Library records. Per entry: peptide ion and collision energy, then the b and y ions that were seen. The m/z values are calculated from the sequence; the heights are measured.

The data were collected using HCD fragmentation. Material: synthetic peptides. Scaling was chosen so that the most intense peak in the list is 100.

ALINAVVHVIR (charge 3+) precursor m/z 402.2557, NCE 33
1) 623.399 | 100.0 = y5
2) 524.330 | 71.0 = y4
3) 722.467 | 41.0 = y6
4) 793.504 | 39.0 = y7
5) 907.547 | 35.0 = y8
6) 185.128 | 31.0 = b2
7) 262.669 | 31.0 = y4++
8) 387.271 | 24.0 = y3
9) 454.277 | 24.0 = y8++
10) 175.119 | 18.0 = y1
11) 397.256 | 17.0 = y7++
12) 288.203 | 14.0 = y2
13) 312.203 | 14.0 = y5++
14) 361.737 | 13.0 = y6++
15) 510.819 | 5.0 = y9++

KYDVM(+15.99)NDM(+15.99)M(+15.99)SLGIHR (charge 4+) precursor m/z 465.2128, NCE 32
1) 482.283 | 100.0 = y4
2) 506.261 | 53.0 = b4
3) 312.178 | 46.0 = y2
4) 175.119 | 29.0 = y1
5) 682.399 | 26.0 = y6
6) 595.367 | 23.0 = y5
7) 407.193 | 21.0 = b3
8) 241.645 | 13.0 = y4++
9) 425.262 | 13.0 = y3
10) 488.739 | 11.0 = y8++
11) 415.221 | 9.0 = y7++
12) 341.703 | 8.0 = y6++
13) 653.296 | 8.0 = b5
14) 292.166 | 6.0 = b2
15) 156.593 | 5.0 = y2++
16) 546.252 | 5.0 = y9++
17) 603.274 | 5.0 = y10++
18) 829.435 | 5.0 = y7
19) 298.187 | 4.0 = y5++
20) 882.366 | 4.0 = b7
21) 213.135 | 3.0 = y3++
22) 327.152 | 3.0 = b5++
23) 277.150 | 2.0 = y7+++
24) 326.162 | 2.0 = y8+++
25) 441.687 | 2.0 = b7++
26) 515.204 | 2.0 = b8++

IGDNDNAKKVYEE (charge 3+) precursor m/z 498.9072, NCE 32
1) 691.315 | 100.0 = y12++
2) 605.291 | 22.0 = y10++
3) 148.060 | 17.0 = y1
4) 662.804 | 13.0 = y11++
5) 277.103 | 11.0 = y2
6) 440.166 | 10.0 = y3
7) 171.113 | 9.0 = b2
8) 490.756 | 7.0 = y8++
9) 667.330 | 7.0 = y5
10) 548.269 | 5.0 = y9++
11) 795.425 | 5.0 = y6
12) 866.462 | 4.0 = y7
13) 980.505 | 3.0 = y8
14) 1095.532 | 2.0 = y9
15) 286.140 | 1.0 = b3

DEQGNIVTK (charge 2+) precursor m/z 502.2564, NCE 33
1) 631.377 | 100.0 = y6
2) 248.160 | 69.0 = y2
3) 245.077 | 53.0 = b2
4) 347.229 | 50.0 = y3
5) 759.436 | 48.0 = y7
6) 147.113 | 36.0 = y1
7) 460.313 | 12.0 = y4
8) 574.356 | 10.0 = y5
9) 373.135 | 6.0 = b3
10) 657.284 | 5.0 = b6
11) 380.222 | 4.0 = y7++
12) 430.157 | 2.0 = b4
13) 544.200 | 2.0 = b5